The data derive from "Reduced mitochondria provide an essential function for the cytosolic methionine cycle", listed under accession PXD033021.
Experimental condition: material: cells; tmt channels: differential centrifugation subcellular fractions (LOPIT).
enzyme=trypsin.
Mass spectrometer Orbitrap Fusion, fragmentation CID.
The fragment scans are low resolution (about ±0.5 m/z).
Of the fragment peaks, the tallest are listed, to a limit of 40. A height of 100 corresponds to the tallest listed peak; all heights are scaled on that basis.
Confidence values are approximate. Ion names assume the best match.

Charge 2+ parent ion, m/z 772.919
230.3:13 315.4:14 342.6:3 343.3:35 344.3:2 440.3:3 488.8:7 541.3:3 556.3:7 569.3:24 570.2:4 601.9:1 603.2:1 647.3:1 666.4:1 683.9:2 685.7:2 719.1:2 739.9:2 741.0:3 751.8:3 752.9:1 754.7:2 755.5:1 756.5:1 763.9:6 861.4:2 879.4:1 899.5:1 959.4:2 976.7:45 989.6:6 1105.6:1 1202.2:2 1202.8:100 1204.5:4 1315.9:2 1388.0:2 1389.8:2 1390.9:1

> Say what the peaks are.
556.3 = y4, 976.7 = y8, 488.8 = y8(2+), 1202.8 = y10 +PE, 343.3 = b1 +(tmt)-I, 569.3 = b3 +PE, 989.6 = b7, 861.4 = y7-H2O, 315.4 = a1, 541.3 = a3, 763.9 = parent-H2O(2+), 570.2 = b3 isotope

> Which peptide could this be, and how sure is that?
(tmt)-IPEPPPESFFR
Chance of being right: 0.99

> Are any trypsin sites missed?
Missed cleavages: none.

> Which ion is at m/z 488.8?
The peak at m/z 488.8 belongs to y8(2+), i.e. the last 8 residues (PPPESFFR), charge 2+.